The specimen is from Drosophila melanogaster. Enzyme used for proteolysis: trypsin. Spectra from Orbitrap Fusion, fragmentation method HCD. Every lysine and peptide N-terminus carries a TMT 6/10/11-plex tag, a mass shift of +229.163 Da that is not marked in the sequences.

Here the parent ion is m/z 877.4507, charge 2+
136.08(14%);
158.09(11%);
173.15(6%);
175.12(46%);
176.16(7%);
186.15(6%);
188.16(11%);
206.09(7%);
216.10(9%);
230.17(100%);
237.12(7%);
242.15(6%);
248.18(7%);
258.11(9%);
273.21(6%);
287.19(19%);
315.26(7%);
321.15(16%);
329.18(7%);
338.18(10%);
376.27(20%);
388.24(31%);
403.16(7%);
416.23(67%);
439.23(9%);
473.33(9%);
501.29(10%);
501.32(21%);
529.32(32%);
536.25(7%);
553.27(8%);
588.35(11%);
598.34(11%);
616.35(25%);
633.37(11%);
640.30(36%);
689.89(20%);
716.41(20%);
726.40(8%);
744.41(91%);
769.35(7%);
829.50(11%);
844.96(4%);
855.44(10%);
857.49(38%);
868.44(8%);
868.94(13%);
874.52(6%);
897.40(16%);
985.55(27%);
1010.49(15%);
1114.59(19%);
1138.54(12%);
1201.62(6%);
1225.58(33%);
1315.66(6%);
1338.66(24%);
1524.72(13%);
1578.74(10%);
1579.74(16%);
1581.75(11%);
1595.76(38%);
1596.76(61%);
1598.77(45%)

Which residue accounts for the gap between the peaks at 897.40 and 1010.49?
gap=113.09; residue=leucine or isoleucine (L/I); residue mass=113.08

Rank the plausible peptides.
GELSQIQESNTYR - secure

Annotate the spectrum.
136.08 [immonium Y], 158.09 [y1-17], 175.12 [y1], 216.10 [int SQ], 230.17 [intact tag], 242.15 [int QI], 258.11 [int QE], 287.19 [b1], 321.15 [y2-17], 329.18 [int LSQ], 338.18 [y2], 388.24 [a2], 416.23 [b2], 439.23 [y3], 501.32 [a3], 529.32 [b3], 536.25 [y4-17], 553.27 [y4], 588.35 [a4], 598.34 [b4-18], 616.35 [b4], 640.30 [y5], 716.41 [a5], 726.40 [b5-18], 744.41 [b5], 769.35 [y6], 829.50 [a6], 857.49 [b6], 868.44 [precursor-18^2], 868.94 [precursor-17^2], 897.40 [y7], 985.55 [b7], 1010.49 [y8], 1114.59 [b8], 1138.54 [y9], 1201.62 [b9], 1225.58 [y10], 1315.66 [b10], 1338.66 [y11]

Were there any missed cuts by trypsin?
Missed cleavages: none.

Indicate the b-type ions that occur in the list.
b1, b2, b3, b4, b5, b6, b7, b8, b9 and b10.

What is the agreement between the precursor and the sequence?
Theoretical m/z = 877.4495, thus error = +1.3 ppm.